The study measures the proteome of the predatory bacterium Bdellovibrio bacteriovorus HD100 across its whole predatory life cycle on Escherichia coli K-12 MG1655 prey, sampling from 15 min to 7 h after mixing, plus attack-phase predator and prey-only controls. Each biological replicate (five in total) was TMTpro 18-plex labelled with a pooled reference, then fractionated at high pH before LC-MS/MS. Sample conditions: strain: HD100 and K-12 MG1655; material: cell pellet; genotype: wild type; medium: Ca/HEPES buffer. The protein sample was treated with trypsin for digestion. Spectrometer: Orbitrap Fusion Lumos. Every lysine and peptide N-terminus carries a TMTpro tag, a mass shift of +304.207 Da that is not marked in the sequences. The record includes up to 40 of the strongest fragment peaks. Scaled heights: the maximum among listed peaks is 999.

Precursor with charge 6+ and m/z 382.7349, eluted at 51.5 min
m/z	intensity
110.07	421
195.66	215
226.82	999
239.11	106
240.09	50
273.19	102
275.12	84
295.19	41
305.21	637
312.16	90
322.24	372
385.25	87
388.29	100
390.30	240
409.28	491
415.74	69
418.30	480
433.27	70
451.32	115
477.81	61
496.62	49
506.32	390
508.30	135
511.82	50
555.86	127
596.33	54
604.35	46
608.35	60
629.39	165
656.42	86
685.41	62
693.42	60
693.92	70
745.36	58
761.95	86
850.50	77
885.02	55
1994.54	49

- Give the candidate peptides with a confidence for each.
  #1 ILTHHQFVGHPLRK: 0.99

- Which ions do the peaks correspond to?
  305.21 tag ion
409.28 y4^2+
418.30 b1
110.07 imm H
506.32 y6^2+
390.30 a1
629.39 y8^2+
508.30 y10^3+
555.86 y7^2+
451.32 y1
239.11 int TH
273.19 y4^3+
761.95 y10^2+
275.12 int HH
693.92 y9^2+ isotope
477.81 y5^2+
693.42 y9^2+